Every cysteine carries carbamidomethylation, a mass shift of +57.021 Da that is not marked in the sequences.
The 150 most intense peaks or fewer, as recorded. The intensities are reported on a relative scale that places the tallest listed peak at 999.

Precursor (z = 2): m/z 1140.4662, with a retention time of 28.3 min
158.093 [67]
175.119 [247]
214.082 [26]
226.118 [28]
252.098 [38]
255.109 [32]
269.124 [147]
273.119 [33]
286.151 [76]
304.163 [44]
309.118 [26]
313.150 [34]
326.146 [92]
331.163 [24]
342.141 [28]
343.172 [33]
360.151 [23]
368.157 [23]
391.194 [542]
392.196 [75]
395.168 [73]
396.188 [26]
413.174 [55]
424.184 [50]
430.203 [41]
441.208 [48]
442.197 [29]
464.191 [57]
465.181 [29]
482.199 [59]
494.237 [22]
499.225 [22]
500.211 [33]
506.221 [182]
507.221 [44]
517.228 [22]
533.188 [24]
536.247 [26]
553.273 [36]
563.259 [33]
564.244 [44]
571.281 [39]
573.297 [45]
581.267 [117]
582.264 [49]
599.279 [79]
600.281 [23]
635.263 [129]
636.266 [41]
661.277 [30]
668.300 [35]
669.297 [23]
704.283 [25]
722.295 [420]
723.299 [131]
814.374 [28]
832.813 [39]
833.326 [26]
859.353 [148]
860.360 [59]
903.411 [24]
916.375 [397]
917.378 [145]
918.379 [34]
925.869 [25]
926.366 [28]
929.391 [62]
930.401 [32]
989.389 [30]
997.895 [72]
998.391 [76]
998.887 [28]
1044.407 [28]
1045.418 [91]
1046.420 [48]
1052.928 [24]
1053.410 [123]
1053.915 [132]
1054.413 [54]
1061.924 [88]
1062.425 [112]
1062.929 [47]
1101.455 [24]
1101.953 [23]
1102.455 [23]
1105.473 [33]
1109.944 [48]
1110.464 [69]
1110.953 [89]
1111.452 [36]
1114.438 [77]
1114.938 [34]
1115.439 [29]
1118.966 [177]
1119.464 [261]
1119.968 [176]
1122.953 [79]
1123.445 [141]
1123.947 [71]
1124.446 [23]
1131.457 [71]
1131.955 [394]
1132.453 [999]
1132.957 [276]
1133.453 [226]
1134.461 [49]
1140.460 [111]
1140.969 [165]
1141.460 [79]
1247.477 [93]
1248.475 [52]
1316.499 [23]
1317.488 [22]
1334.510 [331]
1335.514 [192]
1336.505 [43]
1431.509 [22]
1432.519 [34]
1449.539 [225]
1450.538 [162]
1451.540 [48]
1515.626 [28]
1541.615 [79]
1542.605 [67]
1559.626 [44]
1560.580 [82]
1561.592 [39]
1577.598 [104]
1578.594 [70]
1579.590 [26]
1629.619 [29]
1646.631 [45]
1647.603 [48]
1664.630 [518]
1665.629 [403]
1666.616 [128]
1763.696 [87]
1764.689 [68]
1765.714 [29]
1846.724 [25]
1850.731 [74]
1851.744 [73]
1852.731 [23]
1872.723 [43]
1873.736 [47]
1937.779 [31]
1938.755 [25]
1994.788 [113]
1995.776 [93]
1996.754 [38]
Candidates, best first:
1) R[+0.9840]QGSSVSQDSDSEGHSEDSER [0.90]
PTMs: citrullination on R1
Molecular formula: C85H134N30O44
Monoisotopic mass: 2278.9170 Da
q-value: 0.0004
From protein: Filaggrin (FLG, P20930)
Measured neutral mass: 2278.918 Da
Order taken from the database: none
Fragment assignments: 158.093 -> y1-NH3, 175.119 -> y1, 255.109 -> QGS-H2O internal, 269.124 -> b2-NH3, 273.119 -> QGS internal, 286.151 -> b2, 304.163 -> y2, 326.146 -> b3-NH3, 331.163 -> GSSV internal, 343.172 -> b3, 360.151 -> QGSS internal, 391.194 -> y3, 392.196 -> y3 iso1, 413.174 -> b4-NH3, 430.203 -> b4, 499.225 -> b5-H2O, 500.211 -> b5-NH3, 506.221 -> y4, 507.221 -> y4 iso1, 599.279 -> b6-NH3, 600.281 -> b6-NH3 iso1, 635.263 -> y5, 636.266 -> y5 iso1, 704.283 -> y6-H2O, 722.295 -> y6, 723.299 -> y6 iso1, 814.374 -> b8-NH3, 832.813 -> y15^2, 859.353 -> y7, 860.360 -> y7 iso1, 916.375 -> y8, 917.378 -> y8 iso1, 918.379 -> y8 iso2, 925.869 -> y17^2, 926.366 -> y17^2 iso1, 929.391 -> b9-NH3, 930.401 -> b9-NH3 iso1, 989.389 -> y19-NH3^2, 997.895 -> y19^2, 998.391 -> y19^2 iso1, 998.887 -> y19^2 iso2, 1044.407 -> b20-H2O^2, 1045.418 -> y9, 1046.420 -> y9 iso1, 1052.928 -> y20-H2O^2, 1053.410 -> b20^2, 1053.915 -> b20^2 iso1, 1054.413 -> b20^2 iso2, 1061.924 -> y20^2, 1062.425 -> y20^2 iso1, 1062.929 -> y20^2 iso2, 1114.438 -> y10-H2O, 1115.439 -> y10-H2O iso1, 1131.457 -> precursor-H2O^2, 1131.955 -> precursor-NH3^2, 1132.453 -> y10, 1133.453 -> y10 iso1, 1134.461 -> y10 iso2, 1140.460 -> precursor^2, 1140.969 -> precursor^2 iso1, 1247.477 -> y11, 1248.475 -> y11 iso1, 1316.499 -> y12-H2O, 1334.510 -> y12, 1335.514 -> y12 iso1, 1432.519 -> y13-NH3, 1449.539 -> y13, 1450.538 -> y13 iso1, 1451.540 -> y13 iso2, 1541.615 -> b15-NH3, 1542.605 -> b15-NH3 iso1, 1560.580 -> y14-NH3, 1561.592 -> y14-NH3 iso1, 1577.598 -> y14, 1578.594 -> y14 iso1, 1579.590 -> y14 iso2, 1646.631 -> y15-H2O, 1647.603 -> y15-NH3, 1664.630 -> y15, 1665.629 -> y15 iso1, 1763.696 -> y16, 1764.689 -> y16 iso1, 1850.731 -> y17, 1851.744 -> y17 iso1, 1872.723 -> b18-NH3, 1873.736 -> b18-NH3 iso1, 1994.788 -> y19, 1995.776 -> y19 iso1

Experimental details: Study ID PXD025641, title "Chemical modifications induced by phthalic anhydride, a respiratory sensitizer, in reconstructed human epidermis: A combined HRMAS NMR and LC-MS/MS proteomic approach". Species: Homo sapiens. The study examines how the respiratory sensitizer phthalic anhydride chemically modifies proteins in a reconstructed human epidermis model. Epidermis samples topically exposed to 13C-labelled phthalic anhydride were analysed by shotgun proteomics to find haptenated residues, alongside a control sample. Proteins were proteolysed with trypsin. The instrument in this experiment was Q Exactive HF.